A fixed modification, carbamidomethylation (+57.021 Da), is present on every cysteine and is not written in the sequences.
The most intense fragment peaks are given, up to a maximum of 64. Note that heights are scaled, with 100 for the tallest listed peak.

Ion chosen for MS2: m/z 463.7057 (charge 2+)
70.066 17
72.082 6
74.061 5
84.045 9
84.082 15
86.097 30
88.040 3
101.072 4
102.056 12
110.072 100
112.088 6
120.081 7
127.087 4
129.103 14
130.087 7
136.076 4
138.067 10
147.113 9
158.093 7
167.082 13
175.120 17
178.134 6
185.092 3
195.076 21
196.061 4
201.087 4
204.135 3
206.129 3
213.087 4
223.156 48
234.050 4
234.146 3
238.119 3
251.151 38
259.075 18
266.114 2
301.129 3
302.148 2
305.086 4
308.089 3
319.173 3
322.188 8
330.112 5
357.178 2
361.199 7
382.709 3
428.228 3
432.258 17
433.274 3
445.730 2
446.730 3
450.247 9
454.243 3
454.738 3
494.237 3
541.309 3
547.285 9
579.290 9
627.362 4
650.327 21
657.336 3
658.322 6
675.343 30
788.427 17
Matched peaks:
m/z 84.045: E-H2O immonium
m/z 101.072: Q immonium
m/z 102.056: a1+
m/z 112.088: R-NH3 immonium
m/z 120.081: F immonium
m/z 158.093: y1-NH3+
m/z 175.120: y1+
m/z 213.087: b2-CH4SO+
m/z 259.075: b2-H2O+
m/z 322.188: y2+
m/z 330.112: b3-H2O+
m/z 450.247: y3+
m/z 579.290: y4+
m/z 650.327: y5+
Likeliest peptide: EM[+15.9949]AEQFR
How sure: 0.99
Also possible: nothing close
Modified residues: oxidation on M2 | Calculated mass: 925.3964 Da | Cleavages seen: 5 of 6 | Protein: FAS-associated factor 1 (FAF1, Q9UNN5) | Organism: Homo sapiens | Neutral mass: 925.397 Da | Order not shown by the fragments: E1-M2
Likely co-fragmented peptide: HLQDLSGR, charge 2, m/z 463.25; its peaks: b2+ 251.151, y3+ 319.173, y4+ 432.258, b4+ 494.237, y5+ 547.285, y6+ 675.343, y7+ 788.427

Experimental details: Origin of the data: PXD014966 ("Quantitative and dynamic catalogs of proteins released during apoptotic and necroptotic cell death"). This one is from Homo sapiens. The sample: time: 7 h; method: label-free. Enzyme: trypsin. The experiment used HCD for fragmentation.